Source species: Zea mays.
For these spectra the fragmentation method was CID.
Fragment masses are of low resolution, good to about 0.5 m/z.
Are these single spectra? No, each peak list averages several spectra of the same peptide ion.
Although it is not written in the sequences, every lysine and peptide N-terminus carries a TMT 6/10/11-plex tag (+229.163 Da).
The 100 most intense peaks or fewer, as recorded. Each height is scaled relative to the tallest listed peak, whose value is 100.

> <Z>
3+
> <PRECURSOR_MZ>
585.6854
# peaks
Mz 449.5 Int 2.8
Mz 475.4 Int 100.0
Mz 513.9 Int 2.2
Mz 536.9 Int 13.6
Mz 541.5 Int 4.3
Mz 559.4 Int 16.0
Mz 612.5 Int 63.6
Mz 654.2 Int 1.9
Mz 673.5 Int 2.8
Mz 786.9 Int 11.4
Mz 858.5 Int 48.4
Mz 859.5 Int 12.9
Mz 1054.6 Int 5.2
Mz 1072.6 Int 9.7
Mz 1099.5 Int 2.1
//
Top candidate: ESLLDALTAHVK (very likely)
Mods: only the fixed ones; Formula: C73[13C]8H137N17[15N]2O23; Theoretical neutral mass: 1754.0344 Da; Cleavages seen: 5 of 11
Labelled peaks:
475.4	y2
612.5	y3
858.5	b6
559.4	b3
536.9	b8²⁺
859.5	b6 isotope
1072.6	b8
1054.6	b8-H2O
449.5	y6²⁺